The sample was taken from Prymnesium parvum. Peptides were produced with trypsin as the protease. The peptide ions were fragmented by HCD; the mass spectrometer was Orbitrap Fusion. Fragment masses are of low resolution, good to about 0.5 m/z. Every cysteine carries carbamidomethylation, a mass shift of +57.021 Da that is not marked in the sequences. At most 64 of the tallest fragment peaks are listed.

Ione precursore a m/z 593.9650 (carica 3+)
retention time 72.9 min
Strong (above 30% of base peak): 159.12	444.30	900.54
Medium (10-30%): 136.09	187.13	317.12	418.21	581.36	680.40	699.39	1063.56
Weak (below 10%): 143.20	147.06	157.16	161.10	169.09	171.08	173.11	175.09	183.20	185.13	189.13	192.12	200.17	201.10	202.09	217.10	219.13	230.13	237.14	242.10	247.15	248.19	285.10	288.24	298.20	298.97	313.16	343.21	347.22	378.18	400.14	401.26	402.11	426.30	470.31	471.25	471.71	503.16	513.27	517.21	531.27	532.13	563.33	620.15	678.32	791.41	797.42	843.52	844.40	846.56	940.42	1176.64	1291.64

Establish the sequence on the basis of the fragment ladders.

Precursor at m/z 593.9650 and 3+, hence neutral mass 1778.873 Da.

y ions read from the C-terminal end; the starting point is water plus a proton (19.018):
y1 147.06: +128.04 = K/Q
y2 248.19: +101.13 = T
y3 347.22: +99.03 = V
y4 444.30: +97.08 = P
y5 581.36: +137.06 = H
y6 680.40: +99.04 = V
y7 843.52: +163.12 = Y
y8 900.54: +57.02 = G
y9 1063.56: +163.02 = Y
y10 1176.64: +113.08 = L/I
y11 1291.64: +115.00 = D
From the last y ion to the intact peptide (MH+): 488.24 = a gap (residues unknown)

Series: b; read from: N-terminus; start: a proton (1.007):
b? 187.13: +186.12 = a gap that could be W, or A + D, or E + G, or S + V
b? 288.24: +101.11 = T

From b 288.24, y 1291.64 and the neutral mass: 201.01 = a gap that could be N + S

Combined: <186.12>T<201.01>DLYGYVHPVT(K/Q). These steps give only the mass of each gap. L is written for L/I.

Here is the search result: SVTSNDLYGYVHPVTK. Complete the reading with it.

The gap of 186.12 is SV, calculated 186.100.
The gap of 201.01 is SN, calculated 201.075.
The peptide's calculated mass is 1778.884 Da.

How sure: high
Ions assigned: immonium Y 136.09 | y1 147.06 | a2 159.12 | b2-H2O 169.09 | b2 187.13 | y2-H2O 230.13 | y2 248.19 | b3 288.24 | y3 347.22 | y4-H2O 426.30 | y4 444.30 | y5-H2O 563.33 | y5 581.36 | y6 680.40 | b7-H2O 699.39 | y14++ 797.42 | y7 843.52 | y7 13C 844.40 | y8 900.54 | y9 1063.56 | y10 1176.64 | y11 1291.64